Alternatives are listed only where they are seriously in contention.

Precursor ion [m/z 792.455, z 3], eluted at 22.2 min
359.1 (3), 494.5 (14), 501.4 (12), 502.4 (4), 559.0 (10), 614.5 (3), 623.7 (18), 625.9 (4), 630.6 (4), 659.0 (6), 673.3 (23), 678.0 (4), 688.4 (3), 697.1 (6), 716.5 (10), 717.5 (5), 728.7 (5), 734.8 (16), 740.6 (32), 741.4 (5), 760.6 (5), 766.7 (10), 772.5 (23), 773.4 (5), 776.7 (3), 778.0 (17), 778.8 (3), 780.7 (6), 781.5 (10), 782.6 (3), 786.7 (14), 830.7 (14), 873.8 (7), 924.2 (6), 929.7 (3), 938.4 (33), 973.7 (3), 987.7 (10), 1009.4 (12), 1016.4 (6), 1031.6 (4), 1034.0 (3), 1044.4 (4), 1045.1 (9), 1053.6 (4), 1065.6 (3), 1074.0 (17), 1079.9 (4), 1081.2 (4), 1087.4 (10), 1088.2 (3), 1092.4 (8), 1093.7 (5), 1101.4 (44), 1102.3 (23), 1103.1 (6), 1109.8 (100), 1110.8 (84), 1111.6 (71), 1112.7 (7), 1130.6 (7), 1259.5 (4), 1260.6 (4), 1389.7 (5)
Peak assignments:
501.4,y5
494.5,y7++ +K(tmt)E
559.0,y8++ +E
623.7,y9++ +E
830.7,y13++
1009.4,y14++ +K(tmt)
673.3,y14+++
716.5,b2 +(tmt)-EK(tmt)
1130.6,b6
1259.5,b7 +E
873.8,b9++ +EK(tmt)
938.4,b10++ +E
1016.4,b12++ +VG
1101.4,b14++ +GL
734.8,b14+++
987.7,y7 or b11++
786.7,precursor-H2O+++
502.4,y5 isotope
717.5,b2 isotope
1260.6,b7 isotope
Putative peptide: (tmt)-EK(tmt)PSTEEEK(tmt)EVGGLR (confidence 0.99)
Chemical formula: C94[13C]12H178N23[15N]3O34
Share of listed intensity explained: 33%
Backbone bonds with an ion: 9 of 14
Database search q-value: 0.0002
Taxon: Mus musculus
Observed mass: 2374.343 Da
Stretches of unproven order: P3-E6, V11-G12, G13-L14

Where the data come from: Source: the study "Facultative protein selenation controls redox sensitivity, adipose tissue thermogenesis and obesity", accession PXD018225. Species sampled: Mus musculus. Protein cleavage by trypsin. Acquisition details: instrument LTQ Orbitrap Velos, fragmentation CID. Fragment tolerance: 0.5 m/z.